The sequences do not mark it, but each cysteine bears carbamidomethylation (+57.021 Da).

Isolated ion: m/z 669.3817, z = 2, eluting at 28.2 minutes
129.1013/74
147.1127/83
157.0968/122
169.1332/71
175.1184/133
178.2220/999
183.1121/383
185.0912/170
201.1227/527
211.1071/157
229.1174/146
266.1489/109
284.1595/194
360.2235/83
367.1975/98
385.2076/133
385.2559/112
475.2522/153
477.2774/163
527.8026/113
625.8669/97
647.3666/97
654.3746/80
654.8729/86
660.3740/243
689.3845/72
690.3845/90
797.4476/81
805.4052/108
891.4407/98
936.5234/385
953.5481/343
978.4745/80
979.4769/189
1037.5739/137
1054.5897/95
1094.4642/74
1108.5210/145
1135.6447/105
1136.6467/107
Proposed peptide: SPVTPVSERPIR (firm, 99%)
Calculated mass: 1336.7463 Da
Mass error: +1.9 ppm
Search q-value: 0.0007
What each peak is:
129.1013/74 <?>
147.1127/83 <?>
157.0968/122 <a2>
169.1332/71 <?>
175.1184/133 <y1>
178.2220/999 <?>
183.1121/383 <int(VT-H2O)>
185.0912/170 <b2>
201.1227/527 <int(VT)>
211.1071/157 <?>
229.1174/146 <?>
266.1489/109 <b3-H2O>
284.1595/194 <b3>
360.2235/83 <?>
367.1975/98 <b4-H2O>
385.2076/133 <b4>
385.2559/112 <y3>
475.2522/153 <?>
477.2774/163 <y8++>
527.8026/113 <y9++>
625.8669/97 <y11++>
647.3666/97 <?>
654.3746/80 <?>
654.8729/86 <?>
660.3740/243 <parent-H2O++>
689.3845/72 <?>
690.3845/90 <?>
797.4476/81 <?>
805.4052/108 <?>
891.4407/98 <?>
936.5234/385 <y8-NH3>
953.5481/343 <y8>
978.4745/80 <?>
979.4769/189 <?>
1037.5739/137 <y9-NH3>
1054.5897/95 <y9>
1094.4642/74 <?>
1108.5210/145 <?>
1135.6447/105 <y10-H2O>
1136.6467/107 <y10-NH3>

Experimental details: Sample origin: Arabidopsis thaliana. Co-immunoprecipitation of epitope-tagged ASF1 from young inflorescences; urea digestion with Lys-C and trypsin; C18 desalting; 140 min nano-LC gradient on an in-house ReproSil C18 column; Orbitrap Fusion/Lumos MS/MS. Sample details: strain: Col-0; method: IP-MS, 140 min gradient, Orbitrap. Peptides were produced with trypsin as the protease. The fragmentation method was HCD.